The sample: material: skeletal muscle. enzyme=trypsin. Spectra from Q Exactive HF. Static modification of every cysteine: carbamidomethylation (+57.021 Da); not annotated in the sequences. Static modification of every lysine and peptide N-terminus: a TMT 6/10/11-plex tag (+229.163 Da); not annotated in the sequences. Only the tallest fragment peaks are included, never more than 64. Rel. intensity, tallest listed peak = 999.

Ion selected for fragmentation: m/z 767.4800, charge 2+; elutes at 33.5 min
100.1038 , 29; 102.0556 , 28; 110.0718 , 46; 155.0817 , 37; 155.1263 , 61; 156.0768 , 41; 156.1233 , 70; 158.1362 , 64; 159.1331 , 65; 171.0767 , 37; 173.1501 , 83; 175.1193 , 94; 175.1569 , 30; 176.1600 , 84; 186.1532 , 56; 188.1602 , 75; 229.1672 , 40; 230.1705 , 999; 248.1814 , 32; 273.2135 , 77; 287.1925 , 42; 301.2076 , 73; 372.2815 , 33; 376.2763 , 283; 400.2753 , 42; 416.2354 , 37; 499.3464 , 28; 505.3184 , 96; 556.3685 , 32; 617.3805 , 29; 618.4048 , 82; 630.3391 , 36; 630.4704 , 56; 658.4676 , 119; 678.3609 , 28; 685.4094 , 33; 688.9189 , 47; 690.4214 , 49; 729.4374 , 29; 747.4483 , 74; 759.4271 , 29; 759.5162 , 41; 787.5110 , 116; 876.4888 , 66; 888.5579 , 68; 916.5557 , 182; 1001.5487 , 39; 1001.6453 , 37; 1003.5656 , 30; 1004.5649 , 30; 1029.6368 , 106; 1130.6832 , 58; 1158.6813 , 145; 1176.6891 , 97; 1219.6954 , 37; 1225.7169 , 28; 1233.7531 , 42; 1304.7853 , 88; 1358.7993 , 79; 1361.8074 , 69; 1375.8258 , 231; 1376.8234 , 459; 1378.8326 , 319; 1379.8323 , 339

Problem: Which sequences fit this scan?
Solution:
#1 AKEELEK (almost certain, 99%)

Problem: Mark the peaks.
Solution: 102.06 is immonium E; 230.17 is whole tag; 273.21 is a1; 301.21 is b1; 376.28 is y1; 505.32 is y2; 617.38 is y6^2+; 618.40 is y3; 630.47 is a2; 658.47 is b2; 729.44 is y4-H2O; 747.45 is y4; 759.52 is a3; 787.51 is b3; 876.49 is y5; 888.56 is a4; 916.56 is b4; 1001.65 is a5; 1029.64 is b5; 1130.68 is a6; 1158.68 is b6; 1233.75 is y6